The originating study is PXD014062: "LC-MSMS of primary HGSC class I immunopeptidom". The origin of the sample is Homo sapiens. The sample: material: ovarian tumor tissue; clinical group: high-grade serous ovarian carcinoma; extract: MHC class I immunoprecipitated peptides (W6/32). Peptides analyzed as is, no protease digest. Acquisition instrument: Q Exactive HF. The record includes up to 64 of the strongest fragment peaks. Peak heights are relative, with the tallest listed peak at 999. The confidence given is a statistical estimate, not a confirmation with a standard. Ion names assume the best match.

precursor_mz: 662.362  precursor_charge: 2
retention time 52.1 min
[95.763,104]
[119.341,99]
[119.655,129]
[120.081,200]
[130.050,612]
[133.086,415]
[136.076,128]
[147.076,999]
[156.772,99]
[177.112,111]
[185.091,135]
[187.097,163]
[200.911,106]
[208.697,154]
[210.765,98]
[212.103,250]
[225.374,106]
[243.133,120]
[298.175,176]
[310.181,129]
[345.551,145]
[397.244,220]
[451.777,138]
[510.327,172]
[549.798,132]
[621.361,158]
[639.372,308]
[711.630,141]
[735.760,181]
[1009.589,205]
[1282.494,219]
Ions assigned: 147.08 (y1 +Q), 185.09 (b2 +SP), 298.18 (b3 +L), 397.24 (b4 +V), 510.33 (b5 +L), 639.37 (b6 +E), 130.05 (y1-NH3), 243.13 (y2-NH3), 621.36 (b6-H2O), 212.10 (int(PN))
Peptide call: SPLVLEVDPNIQ (prob. 0.99)
Mods: none
Cleavages seen: 6 of 11
Source protein: Keratin, type II cytoskeletal 8 (KRT8, P05787)
Protein positions: 74-85